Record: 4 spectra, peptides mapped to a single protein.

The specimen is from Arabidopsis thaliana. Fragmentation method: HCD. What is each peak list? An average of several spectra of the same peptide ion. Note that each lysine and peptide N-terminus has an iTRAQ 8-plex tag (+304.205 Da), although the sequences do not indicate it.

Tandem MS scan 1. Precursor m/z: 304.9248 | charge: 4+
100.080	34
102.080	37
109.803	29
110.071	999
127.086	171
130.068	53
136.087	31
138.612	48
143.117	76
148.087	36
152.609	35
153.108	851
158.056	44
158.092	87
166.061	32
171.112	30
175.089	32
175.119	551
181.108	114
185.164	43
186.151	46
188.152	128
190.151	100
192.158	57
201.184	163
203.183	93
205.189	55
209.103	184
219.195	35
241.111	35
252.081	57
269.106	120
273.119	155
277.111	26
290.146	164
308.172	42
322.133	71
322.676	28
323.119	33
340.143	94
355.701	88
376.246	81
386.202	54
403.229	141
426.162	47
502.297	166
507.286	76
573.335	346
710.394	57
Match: AMHAVIDR (very high)
Peak annotations: y1 at 175.119, y2 at 290.146, y3 at 403.229, y4 at 502.297, y5 at 573.335, y6 at 710.394, y6 2+ at 355.701, b1 at 376.246, b2 at 507.286, b3 2+ at 322.676, y1-NH3 at 158.092, y2-NH3 at 273.119, y3-NH3 at 386.202, int(AV-CO) at 143.117, int(AV) at 171.112, int(HA-CO) at 181.108, int(HA) at 209.103, int(MH-CO) at 241.111, int(MH) at 269.106, int(HAV) at 308.172, int(MHA) at 340.143, immonium H at 110.071

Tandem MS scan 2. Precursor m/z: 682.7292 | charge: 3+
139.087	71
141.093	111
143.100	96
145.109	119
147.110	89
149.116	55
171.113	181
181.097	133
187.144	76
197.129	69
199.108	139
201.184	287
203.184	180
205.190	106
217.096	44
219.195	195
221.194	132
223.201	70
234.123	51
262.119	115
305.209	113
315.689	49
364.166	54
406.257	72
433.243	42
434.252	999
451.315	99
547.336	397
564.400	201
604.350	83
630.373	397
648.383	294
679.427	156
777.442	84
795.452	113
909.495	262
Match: EITFNFPTIDKL (very high)
Peak annotations: y2 at 564.400, y3 at 679.427, b1 at 434.252, b2 at 547.336, b3 at 648.383, b4 at 795.452, b5 at 909.495, b3-H2O at 630.373, b4-H2O at 777.442, a1 at 406.257, int(PT-CO) at 171.113, int(PT-H2O) at 181.097, int(PT) at 199.108, int(FN-CO) at 234.123, int(FN) at 262.119, cleaved tag at 305.209

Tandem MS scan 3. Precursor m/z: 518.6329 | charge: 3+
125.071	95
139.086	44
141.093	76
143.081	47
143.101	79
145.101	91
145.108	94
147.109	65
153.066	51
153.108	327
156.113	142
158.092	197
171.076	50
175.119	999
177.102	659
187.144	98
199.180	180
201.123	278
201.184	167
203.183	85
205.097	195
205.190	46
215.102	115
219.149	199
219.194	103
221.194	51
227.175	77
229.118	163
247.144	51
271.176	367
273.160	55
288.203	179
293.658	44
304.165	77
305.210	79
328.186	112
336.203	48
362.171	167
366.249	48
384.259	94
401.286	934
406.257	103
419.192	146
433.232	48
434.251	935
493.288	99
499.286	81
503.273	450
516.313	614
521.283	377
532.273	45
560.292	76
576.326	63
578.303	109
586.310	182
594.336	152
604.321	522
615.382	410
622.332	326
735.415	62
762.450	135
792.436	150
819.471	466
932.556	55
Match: ESTLGFVDLLR (very high)
Peak annotations: y1 at 175.119, y2 at 288.203, y3 at 401.286, y4 at 516.313, y5 at 615.382, y6 at 762.450, y7 at 819.471, y8 at 932.556, b1 at 434.251, b2 at 521.283, b3 at 622.332, b4 at 735.415, b5 at 792.436, y1-NH3 at 158.092, y2-NH3 at 271.176, y3-NH3 at 384.259, y4-NH3 at 499.286, b2-H2O at 503.273, b3-H2O at 604.321, a1 at 406.257, a2 at 493.288, a3 at 594.336, int(GF-CO) at 177.102, int(LL-CO) at 199.180, int(DL-CO) at 201.123, int(GF) at 205.097, int(VD) at 215.102, int(FV-CO) at 219.149, int(LL) at 227.175, int(DL) at 229.118, int(FV) at 247.144, int(GFV) at 304.165, int(VDL) at 328.186, int(FVD) at 362.171, int(GFVD) at 419.192, cleaved tag at 305.210

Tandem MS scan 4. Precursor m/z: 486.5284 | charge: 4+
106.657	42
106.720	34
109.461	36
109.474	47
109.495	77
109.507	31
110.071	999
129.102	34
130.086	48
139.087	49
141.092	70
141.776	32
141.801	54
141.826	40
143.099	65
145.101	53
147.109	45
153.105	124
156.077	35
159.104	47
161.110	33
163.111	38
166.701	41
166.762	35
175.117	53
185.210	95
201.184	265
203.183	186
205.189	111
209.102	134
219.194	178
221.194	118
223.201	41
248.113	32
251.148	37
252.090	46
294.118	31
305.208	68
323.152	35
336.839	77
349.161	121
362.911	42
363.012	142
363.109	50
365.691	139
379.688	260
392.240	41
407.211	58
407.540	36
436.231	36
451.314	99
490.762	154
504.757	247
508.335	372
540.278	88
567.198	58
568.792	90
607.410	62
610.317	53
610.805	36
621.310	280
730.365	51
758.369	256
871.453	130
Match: SGGDHIHAGTVVGK (very high)
Peak annotations: y1 at 451.314, y2 at 508.335, y3 at 607.410, b1 at 392.240, b4 at 621.310, b5 at 758.369, b5 2+ at 379.688, b6 at 871.453, b6 2+ at 436.231, b7 2+ at 504.757, b7 3+ at 336.839, b8 2+ at 540.278, b9 2+ at 568.792, a5 at 730.365, int(HA) at 209.102, int(HI) at 251.148, immonium H at 110.071, cleaved tag at 305.208

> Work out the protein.
Ribulose bisphosphate carboxylase large chain (rbcL, O03042).

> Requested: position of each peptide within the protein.
AMHAVIDR (296-303), SGGDHIHAGTVVGK (321-334), ESTLGFVDLLR (340-350), EITFNFPTIDKL (464-475).

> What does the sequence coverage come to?
The coverage comes to 45 of 479 residues, or 9%.